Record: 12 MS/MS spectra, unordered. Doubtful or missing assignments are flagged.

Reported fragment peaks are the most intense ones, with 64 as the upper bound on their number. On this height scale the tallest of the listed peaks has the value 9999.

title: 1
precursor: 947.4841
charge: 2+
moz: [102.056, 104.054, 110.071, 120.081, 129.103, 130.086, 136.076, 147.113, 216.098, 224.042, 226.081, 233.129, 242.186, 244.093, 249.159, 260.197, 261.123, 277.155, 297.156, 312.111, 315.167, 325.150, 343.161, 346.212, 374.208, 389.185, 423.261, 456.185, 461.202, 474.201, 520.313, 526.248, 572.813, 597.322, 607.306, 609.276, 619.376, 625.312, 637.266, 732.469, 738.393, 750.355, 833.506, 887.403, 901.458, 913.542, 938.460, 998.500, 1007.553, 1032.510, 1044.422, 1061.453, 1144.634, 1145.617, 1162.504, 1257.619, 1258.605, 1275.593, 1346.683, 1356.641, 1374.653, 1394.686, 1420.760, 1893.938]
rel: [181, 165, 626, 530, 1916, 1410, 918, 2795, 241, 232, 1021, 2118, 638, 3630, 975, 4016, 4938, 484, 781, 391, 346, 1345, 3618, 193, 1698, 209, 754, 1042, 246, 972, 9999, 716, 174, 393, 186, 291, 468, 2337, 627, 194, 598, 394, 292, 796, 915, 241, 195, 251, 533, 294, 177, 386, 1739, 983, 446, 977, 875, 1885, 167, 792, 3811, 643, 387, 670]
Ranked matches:
1. ENVMYIHC[+71.0371]TLVPYIK: strong
Matched peaks: 102.056 is a1, 104.054 is imm. M, 110.071 is imm. H, 129.103 is y1-H2O, 130.086 is y1-NH3, 136.076 is imm. Y, 147.113 is y1, 216.098 is a2, 226.081 is b2-H2O, 233.129 is PY-CO internal, 242.186 is y2-H2O, 244.093 is b2, 249.159 is YI-CO internal, 260.197 is y2, 261.123 is PY internal, 277.155 is YI internal, 312.111 is HC[+71.0371] internal, 315.167 is a3, 325.150 is b3-H2O, 343.161 is b3, 374.208 is PYI internal, 389.185 is C[+71.0371]TL internal, 423.261 is y3, 474.201 is b4, 520.313 is y4, 526.248 is IHC[+71.0371]T internal, 572.813 is y9++, 619.376 is y5, 637.266 is b5, 732.469 is y6, 750.355 is b6, 833.506 is y7, 887.403 is b7, 1007.553 is y8, 1044.422 is b8-NH3, 1061.453 is b8, 1162.504 is b9, 1275.593 is b10, 1356.641 is b11-H2O, 1374.653 is b11, 1420.760 is y11

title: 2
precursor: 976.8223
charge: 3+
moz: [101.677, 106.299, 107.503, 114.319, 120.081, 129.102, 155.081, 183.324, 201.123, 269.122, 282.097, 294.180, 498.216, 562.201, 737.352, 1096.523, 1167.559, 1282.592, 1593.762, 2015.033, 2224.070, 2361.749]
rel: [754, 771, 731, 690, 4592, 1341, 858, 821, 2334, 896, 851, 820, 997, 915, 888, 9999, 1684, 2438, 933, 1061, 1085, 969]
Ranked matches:
1. VEEGTVATVGQTIITFDAPGYEDLQFK: weak
Matched peaks: 120.081 is imm. F, 129.102 is y1-H2O, 155.081 is PG internal, 201.123 is a2, 294.180 is y2, 498.216 is b5-H2O, 1096.523 is y9, 1167.559 is y10, 1282.592 is y11

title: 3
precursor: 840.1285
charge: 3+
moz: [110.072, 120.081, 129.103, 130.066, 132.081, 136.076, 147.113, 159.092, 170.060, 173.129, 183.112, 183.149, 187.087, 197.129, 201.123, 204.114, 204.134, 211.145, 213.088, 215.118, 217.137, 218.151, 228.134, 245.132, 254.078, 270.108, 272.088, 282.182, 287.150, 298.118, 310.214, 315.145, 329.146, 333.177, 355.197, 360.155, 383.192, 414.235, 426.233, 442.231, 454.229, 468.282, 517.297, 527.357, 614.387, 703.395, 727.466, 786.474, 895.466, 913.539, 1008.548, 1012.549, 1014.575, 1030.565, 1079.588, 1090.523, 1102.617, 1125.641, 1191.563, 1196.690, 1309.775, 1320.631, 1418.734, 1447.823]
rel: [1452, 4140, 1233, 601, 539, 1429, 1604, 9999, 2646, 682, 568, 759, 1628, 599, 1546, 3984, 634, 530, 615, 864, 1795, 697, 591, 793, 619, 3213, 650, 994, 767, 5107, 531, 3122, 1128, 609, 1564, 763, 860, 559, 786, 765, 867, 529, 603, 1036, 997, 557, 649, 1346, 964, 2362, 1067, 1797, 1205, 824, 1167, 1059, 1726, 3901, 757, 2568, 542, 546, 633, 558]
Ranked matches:
1. WQPDFITALHIAPELPVGTIATK: strong
Elemental formula: C119H184N28O32
Monoisotopic mass: 2517.3631 Da
Matched intensity: 49%
Matched peaks: 110.072 is imm. H, 120.081 is imm. F, 129.103 is y1-H2O, 147.113 is y1, 159.092 is imm. W, 183.149 is LP-CO internal, 197.129 is PV internal, 211.145 is LP internal, 213.088 is PD internal, 282.182 is IAP internal, 287.150 is a2, 298.118 is b2-NH3, 310.214 is LPV internal, 315.145 is b2, 355.197 is PVGT internal, 360.155 is PDF internal, 468.282 is PVGTI internal, 786.474 is y8, 1102.617 is y21++, 1125.641 is y11, 1196.690 is y12, 1309.775 is y13

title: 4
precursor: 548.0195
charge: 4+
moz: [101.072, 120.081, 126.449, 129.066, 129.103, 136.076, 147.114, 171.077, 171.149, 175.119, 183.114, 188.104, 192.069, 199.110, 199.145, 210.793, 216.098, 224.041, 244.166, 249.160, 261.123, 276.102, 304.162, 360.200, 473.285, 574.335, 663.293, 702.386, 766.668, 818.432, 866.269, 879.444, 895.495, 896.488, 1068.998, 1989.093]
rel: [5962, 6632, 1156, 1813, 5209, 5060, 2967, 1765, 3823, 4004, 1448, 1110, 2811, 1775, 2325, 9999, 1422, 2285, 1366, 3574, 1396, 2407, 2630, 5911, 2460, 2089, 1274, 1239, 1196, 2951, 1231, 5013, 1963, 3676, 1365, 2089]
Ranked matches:
1. GAM(ox)LFTSHDHQFVQTIANR: strong
Elemental formula: C95H145N29O29S
Monoisotopic mass: 2188.0484 Da
Matched intensity: 31%
Matched peaks: 101.072 is a2, 120.081 is imm. F, 129.066 is b2, 175.119 is y1, 276.102 is b3, 360.200 is y3, 473.285 is y4, 574.335 is y5, 702.386 is y6

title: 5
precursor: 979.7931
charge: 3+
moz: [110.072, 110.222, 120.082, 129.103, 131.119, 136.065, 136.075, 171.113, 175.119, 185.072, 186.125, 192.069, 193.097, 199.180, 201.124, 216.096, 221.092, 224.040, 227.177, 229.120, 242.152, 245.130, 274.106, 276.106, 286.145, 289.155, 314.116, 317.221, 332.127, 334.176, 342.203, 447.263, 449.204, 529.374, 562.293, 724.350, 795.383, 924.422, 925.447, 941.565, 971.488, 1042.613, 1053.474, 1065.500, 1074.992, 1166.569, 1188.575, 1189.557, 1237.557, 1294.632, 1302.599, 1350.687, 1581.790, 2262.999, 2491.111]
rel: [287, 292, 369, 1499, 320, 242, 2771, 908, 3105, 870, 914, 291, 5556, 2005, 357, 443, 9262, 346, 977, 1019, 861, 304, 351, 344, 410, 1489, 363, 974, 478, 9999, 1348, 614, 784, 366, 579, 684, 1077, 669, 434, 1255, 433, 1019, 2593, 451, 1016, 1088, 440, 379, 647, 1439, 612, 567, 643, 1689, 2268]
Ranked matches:
1. GYLIDLDGTMYNGTEKIEEAC[+71.0371]EFVR: strong
Matched peaks: 120.082 is imm. F, 136.075 is imm. Y, 175.119 is y1, 193.097 is a2, 199.180 is LI-CO internal, 201.124 is ID-CO internal, 221.092 is b2, 227.177 is LI internal, 229.120 is ID internal, 334.176 is b3, 342.203 is LID internal, 447.263 is b4, 562.293 is b5, 724.350 is y5, 795.383 is y6, 924.422 is y7, 1053.474 is y8, 1065.500 is y18-H2O++, 1166.569 is y9, 1237.557 is y21-NH3++, 1294.632 is y10, 1302.599 is y22++, 2262.999 is y19, 2491.111 is y21

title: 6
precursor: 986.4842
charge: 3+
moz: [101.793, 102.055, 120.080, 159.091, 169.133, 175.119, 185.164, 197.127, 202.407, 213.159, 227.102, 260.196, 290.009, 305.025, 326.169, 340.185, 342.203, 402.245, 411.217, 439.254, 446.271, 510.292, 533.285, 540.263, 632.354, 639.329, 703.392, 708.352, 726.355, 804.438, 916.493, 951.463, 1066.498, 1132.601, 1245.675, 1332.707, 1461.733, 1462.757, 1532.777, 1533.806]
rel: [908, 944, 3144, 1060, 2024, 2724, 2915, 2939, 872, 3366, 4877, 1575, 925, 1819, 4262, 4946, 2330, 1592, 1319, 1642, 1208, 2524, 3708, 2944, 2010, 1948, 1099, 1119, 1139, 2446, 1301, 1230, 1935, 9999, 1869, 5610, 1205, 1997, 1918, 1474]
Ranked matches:
1. LVEVQQTSAMLTTFNEVDM(ox)TAVMNLR: strong
Elemental formula: C125H209N33O43S3
Monoisotopic mass: 2956.4344 Da
Matched intensity: 32%
Matched peaks: 102.055 is imm. E, 120.080 is imm. F, 175.119 is y1, 185.164 is a2, 213.159 is b2, 342.203 is b3, 402.245 is y3, 533.285 is y4, 632.354 is y5, 703.392 is y6, 804.438 is y7, 1066.498 is y9, 1532.777 is b14-NH3

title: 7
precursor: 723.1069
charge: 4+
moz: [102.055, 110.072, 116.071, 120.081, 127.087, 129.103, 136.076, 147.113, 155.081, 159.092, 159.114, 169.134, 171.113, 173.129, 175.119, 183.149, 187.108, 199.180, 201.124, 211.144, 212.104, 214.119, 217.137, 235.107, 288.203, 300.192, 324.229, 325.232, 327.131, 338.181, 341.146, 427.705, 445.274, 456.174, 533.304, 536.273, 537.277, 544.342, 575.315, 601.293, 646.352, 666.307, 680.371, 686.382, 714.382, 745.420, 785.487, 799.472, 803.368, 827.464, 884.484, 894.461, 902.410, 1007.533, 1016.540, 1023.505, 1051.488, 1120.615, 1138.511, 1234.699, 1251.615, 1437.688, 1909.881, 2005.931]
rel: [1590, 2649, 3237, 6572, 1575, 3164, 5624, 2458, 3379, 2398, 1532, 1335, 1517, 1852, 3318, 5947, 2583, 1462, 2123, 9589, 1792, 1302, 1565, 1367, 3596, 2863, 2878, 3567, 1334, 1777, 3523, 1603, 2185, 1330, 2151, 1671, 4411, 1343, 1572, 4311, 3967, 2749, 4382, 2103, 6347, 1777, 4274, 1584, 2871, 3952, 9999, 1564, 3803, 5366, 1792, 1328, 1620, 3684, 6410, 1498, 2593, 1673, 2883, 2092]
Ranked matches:
1. ERVESILGPGADDIWISTFHSMC[+71.0371]VR: strong
Matched peaks: 102.055 is a1, 110.072 is imm. H, 120.081 is imm. F, 159.092 is imm. W, 175.119 is y1, 212.104 is GPG internal, 341.146 is PGAD internal, 456.174 is PGADD internal, 601.293 is b5, 666.307 is y5, 686.382 is a6, 714.382 is b6, 799.472 is a7, 803.368 is y6, 827.464 is b7, 884.484 is b8, 1051.488 is y8, 1138.511 is y9, 1251.615 is y10, 1437.688 is y11, 2005.931 is y17

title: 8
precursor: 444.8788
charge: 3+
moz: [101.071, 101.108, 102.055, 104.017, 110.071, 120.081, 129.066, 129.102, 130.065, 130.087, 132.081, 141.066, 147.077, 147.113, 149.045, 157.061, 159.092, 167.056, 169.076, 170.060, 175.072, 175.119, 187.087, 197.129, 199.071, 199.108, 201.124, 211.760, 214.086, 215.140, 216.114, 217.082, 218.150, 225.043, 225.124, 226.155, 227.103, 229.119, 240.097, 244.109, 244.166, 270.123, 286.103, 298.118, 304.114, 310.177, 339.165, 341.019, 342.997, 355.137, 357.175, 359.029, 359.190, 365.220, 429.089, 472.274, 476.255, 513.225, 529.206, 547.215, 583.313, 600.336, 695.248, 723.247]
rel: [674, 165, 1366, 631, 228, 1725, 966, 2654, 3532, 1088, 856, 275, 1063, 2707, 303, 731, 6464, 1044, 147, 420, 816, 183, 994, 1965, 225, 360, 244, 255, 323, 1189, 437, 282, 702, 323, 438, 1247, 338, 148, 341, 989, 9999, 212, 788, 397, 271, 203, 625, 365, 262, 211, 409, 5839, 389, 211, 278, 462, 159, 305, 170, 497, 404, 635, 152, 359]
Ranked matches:
1. SSEWGWQIDPK: very strong
Elemental formula: C61H85N15O19
Monoisotopic mass: 1331.6146 Da
Matched intensity: 57%
Matched peaks: 101.071 is imm. Q, 101.108 is imm. K, 102.055 is imm. E, 129.102 is y1-H2O, 130.087 is y1-NH3, 147.077 is a2, 147.113 is y1, 157.061 is b2-H2O, 159.092 is imm. W, 175.072 is b2, 199.071 is SE-H2O internal, 201.124 is ID-CO internal, 216.114 is WG-CO internal, 217.082 is SE internal, 226.155 is y2-H2O, 229.119 is ID internal, 244.109 is WG internal, 244.166 is y2, 286.103 is b3-H2O, 304.114 is b3, 357.175 is QID internal, 359.190 is y3, 472.274 is y4, 529.206 is b5-H2O, 547.215 is b5, 583.313 is y5-NH3, 600.336 is y5

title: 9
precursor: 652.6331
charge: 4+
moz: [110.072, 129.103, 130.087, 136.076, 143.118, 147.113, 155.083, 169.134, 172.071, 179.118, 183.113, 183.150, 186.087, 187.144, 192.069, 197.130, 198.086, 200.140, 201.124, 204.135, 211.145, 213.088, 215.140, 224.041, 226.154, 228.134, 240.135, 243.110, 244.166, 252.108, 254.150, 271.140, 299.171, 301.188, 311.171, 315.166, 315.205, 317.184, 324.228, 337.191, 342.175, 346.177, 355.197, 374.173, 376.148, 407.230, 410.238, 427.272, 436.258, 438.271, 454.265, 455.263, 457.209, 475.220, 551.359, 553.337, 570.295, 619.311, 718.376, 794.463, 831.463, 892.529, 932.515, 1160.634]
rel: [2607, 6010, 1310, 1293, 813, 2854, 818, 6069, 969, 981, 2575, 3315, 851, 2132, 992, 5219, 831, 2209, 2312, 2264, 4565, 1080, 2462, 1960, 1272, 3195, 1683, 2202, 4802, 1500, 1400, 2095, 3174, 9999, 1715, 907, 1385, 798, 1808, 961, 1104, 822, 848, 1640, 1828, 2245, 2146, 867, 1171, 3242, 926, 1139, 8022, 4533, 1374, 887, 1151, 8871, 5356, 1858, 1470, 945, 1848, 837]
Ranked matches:
1. LNAAHEQHVIVGGKIVNIIPPFIK: weak
Matched peaks: 110.072 is imm. H, 129.103 is y1-H2O, 130.087 is y1-NH3, 147.113 is y1, 200.140 is a2, 204.135 is y3++, 228.134 is b2, 299.171 is b3, 301.188 is y5++, 374.173 is b7-NH3++

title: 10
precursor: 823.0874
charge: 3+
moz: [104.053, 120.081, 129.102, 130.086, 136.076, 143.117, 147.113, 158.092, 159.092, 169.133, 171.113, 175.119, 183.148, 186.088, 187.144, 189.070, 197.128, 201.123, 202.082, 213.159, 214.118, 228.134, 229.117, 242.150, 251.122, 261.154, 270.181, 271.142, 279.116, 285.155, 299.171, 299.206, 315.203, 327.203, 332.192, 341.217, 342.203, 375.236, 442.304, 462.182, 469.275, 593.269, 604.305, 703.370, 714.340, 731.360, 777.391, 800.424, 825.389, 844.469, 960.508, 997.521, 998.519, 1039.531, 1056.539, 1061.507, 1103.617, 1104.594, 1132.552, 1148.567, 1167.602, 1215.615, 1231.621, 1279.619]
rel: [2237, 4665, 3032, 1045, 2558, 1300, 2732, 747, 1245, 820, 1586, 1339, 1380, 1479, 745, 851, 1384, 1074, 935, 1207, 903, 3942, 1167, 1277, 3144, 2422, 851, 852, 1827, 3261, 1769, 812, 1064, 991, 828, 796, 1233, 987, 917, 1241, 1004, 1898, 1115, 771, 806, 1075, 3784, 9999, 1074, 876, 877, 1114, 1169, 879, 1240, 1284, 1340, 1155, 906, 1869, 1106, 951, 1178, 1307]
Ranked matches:
1. MFNSIGVIGLGVMGSNIALNM(ox)ANK: strong
Elemental formula: C106H179N29O32S3
Monoisotopic mass: 2466.2433 Da
Matched intensity: 42%
Matched peaks: 104.053 is imm. M, 120.081 is imm. F, 129.102 is y1-H2O, 130.086 is y1-NH3, 147.113 is y1, 228.134 is GLG internal, 251.122 is a2, 261.154 is y2, 270.181 is IGV internal, 279.116 is b2, 299.171 is NIA internal, 327.203 is GVIG internal, 332.192 is y3, 341.217 is IGLG internal, 462.182 is b4-H2O, 593.269 is b5, 731.360 is b7-H2O, 777.391 is y7, 1148.567 is y11, 1215.615 is y12-CH4SO, 1279.619 is y12

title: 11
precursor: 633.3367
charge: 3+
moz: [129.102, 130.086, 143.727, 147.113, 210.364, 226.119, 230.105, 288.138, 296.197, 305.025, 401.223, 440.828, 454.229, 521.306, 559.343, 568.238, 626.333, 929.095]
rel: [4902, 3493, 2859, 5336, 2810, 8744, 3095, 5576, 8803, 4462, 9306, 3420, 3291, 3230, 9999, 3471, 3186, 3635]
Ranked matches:
1. LC[+71.0371]IPQIDEEQVLEGLK: strong
Matched peaks: 129.102 is y1-H2O, 130.086 is y1-NH3, 147.113 is y1, 226.119 is PQ internal, 288.138 is b2, 401.223 is b3, 454.229 is PQID internal, 559.343 is y5, 626.333 is b5

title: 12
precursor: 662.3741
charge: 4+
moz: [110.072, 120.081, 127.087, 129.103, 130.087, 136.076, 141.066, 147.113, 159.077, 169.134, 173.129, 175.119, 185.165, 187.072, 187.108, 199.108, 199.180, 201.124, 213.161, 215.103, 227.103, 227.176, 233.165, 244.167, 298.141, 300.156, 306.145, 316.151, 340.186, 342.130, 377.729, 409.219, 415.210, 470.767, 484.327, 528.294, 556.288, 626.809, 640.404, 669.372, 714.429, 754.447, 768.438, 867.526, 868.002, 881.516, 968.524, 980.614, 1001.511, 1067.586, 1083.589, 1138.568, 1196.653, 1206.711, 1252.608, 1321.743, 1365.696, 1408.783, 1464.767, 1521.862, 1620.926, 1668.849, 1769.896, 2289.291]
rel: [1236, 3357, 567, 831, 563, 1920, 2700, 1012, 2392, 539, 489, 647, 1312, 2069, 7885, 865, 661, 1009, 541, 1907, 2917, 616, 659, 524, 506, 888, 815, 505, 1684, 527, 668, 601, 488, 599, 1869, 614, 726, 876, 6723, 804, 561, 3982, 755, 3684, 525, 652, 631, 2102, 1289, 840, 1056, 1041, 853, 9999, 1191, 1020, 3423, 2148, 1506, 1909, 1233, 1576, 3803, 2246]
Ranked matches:
1. TPLTSIHGFIEVLLRGAALQPEQR: strong
Elemental formula: C119H196N34O34
Monoisotopic mass: 2645.4653 Da
Matched intensity: 12%
Matched peaks: 110.072 is imm. H, 120.081 is imm. F, 175.119 is y1, 199.108 is b2, 868.002 is b16++, 1067.586 is b10, 1196.653 is b11, 1408.783 is b13, 1521.862 is b14

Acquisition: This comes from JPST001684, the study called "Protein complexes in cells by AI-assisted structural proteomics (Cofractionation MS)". Sample: Bacillus subtilis subsp. subtilis str. 168. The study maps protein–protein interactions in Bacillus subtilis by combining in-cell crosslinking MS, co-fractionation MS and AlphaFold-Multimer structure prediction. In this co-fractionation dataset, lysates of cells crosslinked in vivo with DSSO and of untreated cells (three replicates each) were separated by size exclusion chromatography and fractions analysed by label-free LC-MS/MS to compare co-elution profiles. Cleavage enzyme: trypsin. Analysis was carried out on Q Exactive.